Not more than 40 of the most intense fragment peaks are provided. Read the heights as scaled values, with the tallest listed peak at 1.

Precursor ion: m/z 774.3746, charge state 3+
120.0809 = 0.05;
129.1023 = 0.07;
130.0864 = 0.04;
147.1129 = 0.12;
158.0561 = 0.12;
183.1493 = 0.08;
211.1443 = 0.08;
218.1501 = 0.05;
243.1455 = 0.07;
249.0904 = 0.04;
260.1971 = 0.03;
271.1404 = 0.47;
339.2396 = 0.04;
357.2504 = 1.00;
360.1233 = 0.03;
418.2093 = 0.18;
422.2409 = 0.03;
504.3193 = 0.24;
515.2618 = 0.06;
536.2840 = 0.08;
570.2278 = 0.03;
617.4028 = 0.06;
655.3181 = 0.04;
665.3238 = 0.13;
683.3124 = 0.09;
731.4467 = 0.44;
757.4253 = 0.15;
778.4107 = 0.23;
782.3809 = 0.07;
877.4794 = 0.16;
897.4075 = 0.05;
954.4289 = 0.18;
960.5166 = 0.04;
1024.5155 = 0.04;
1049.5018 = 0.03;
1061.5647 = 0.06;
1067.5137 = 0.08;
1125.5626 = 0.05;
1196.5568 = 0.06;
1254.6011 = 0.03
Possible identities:
1. GNSHSSIVDGLETM[Oxidation]VLENGFAK (prob. 0.99)
Mods: oxidation on M14; Theoretical neutral mass: 2320.1005 Da; Mass error: +0.6 ppm; Matched intensity: 37%; Residues the ladder does not order: G1-S6, G19-F20
Matched peaks:
120.0809,imm. F
129.1023,y1-18
130.0864,y1-17
147.1129,y1
218.1501,y2
422.2409,y4
536.2840,y5
570.2278,b6
655.3181,a7
665.3238,y6
683.3124,b7
778.4107,y7
782.3809,b8
877.4794,y8
897.4075,b9
954.4289,b10
960.5166,y9-64
1024.5155,y9
1049.5018,b11-18
1061.5647,y10-64
1067.5137,b11
1125.5626,y10
1196.5568,b12
1254.6011,y11

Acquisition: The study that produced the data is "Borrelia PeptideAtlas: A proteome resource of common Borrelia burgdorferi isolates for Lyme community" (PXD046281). In terms of species, the sample is from Borreliella burgdorferi. Experimental condition: run type: fraction series; strain: B31-5A4; extract: total proteome, high pH reversed-phase fractionation; fraction: fraction 6.